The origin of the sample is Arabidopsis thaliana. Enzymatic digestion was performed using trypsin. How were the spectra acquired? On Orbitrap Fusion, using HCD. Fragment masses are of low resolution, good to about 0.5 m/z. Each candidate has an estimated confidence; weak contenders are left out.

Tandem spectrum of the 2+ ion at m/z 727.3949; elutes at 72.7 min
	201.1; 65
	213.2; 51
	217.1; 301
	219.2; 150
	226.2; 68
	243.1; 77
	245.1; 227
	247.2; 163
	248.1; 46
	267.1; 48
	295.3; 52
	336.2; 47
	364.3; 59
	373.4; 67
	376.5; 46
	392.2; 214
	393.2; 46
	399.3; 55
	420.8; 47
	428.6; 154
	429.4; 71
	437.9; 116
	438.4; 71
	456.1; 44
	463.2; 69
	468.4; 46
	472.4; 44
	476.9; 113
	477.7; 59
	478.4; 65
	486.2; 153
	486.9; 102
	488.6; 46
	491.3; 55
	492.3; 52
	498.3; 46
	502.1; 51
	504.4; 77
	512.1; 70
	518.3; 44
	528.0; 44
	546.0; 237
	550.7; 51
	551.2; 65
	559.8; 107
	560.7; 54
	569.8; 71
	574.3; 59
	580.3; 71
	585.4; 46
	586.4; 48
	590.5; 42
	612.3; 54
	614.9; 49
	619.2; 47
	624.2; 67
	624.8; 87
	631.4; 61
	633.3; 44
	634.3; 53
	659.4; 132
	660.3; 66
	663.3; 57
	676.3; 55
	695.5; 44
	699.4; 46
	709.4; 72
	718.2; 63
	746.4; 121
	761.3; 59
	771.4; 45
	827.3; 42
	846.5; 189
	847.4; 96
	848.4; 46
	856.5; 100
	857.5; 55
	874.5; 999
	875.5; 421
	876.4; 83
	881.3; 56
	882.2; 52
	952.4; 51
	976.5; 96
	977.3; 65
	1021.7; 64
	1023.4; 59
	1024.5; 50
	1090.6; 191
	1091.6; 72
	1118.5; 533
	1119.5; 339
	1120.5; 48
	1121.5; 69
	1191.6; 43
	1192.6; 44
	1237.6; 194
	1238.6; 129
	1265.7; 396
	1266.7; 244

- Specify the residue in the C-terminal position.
  A, that is, alanine.

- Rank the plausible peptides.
  1) IERFLSQPFFVA (confidence 99%)

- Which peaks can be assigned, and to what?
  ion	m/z
y3	336.2
y5	580.3
b2	243.1
b3	399.3
b5	659.4
b6	746.4
b7	874.5
b7++	437.9
b8++	486.2
b9	1118.5
b9++	559.8
b10	1265.7
b7-H2O	856.5
a4	518.3
a5	631.4
a7	846.5
a9	1090.6
a10	1237.6
b5 isotope	660.3
b7 isotope	875.5
b9 isotope	1119.5
b10 isotope	1266.7

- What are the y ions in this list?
  y3 and y5.

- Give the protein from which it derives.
  ATP synthase subunit beta, chloroplastic (atpB, P19366), residues 427 to 438.

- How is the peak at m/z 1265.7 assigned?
  m/z 1265.7 is identified as b10, representing the first 10 residues (IERFLSQPFF), charge 1+.

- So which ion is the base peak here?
  The ion at m/z 874.5 is b7, corresponding to the first 7 residues (IERFLSQ), charge 1+.